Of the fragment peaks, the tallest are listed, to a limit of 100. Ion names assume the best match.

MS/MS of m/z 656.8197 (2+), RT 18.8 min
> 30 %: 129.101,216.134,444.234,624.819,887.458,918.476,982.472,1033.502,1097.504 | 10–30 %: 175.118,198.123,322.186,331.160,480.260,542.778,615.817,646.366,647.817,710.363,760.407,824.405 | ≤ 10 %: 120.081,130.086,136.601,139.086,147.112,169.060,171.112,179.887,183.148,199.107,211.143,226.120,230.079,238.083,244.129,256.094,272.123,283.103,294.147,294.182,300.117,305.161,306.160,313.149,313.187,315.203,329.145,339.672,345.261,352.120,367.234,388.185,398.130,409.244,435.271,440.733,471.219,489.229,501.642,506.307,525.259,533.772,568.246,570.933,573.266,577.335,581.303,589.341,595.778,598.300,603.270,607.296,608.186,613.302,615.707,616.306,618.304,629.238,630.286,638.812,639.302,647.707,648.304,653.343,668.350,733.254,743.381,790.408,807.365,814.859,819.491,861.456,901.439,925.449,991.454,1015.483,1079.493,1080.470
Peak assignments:
  175.118 y1 +R
  322.186 y2 +F
  435.271 y3 +I
  506.307 y4 +A
  653.343 y5 +M[+15.9949]
  710.363 y6 +G
  824.405 y7 +N
  925.449 y8 +T
  982.472 y9 +G
  1097.504 y10 +D
  613.302 y11++ +K
  216.134 b2 +SK
  331.160 b3 +D
  388.185 b4 +G
  489.229 b5 +T
  603.270 b6 +N
  991.454 b10
  305.161 y2-NH3
  589.341 y5-CH4SO
  646.366 y6-CH4SO
  760.407 y7-CH4SO
  861.456 y8-CH4SO
  918.476 y9-CH4SO
  1033.502 y10-CH4SO
  1079.493 y10-H2O
  1080.470 y10-NH3
  581.303 y11-CH4SO++
  198.123 b2-H2O
  199.107 b2-NH3
  313.149 b3-H2O
  471.219 b5-H2O
  624.819 p-CH4SO++
  647.817 p-H2O++
  648.304 p-NH3++
  120.081 immonium F
Proposed sequence: SKDGTNGM[+15.9949]AIFR
Reliability: firm
Formula: C54H89N17O19S
Precursor mass error: +0.5 ppm
Matched intensity: 58%
Bonds covered: 11 of 11
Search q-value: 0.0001
Taxon: Pisum sativum
Observed mass: 1311.625 Da
Stretches of unproven order: none

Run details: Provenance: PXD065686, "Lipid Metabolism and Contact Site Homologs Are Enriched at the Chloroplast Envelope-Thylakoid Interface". Taxon: Lathyrus oleraceus. Sample conditions: material: chloroplast membrane fraction; extract: sucrose gradient membrane fraction, in-gel tryptic digest. The digestion used trypsin. What were the spectra measured on? Orbitrap Eclipse.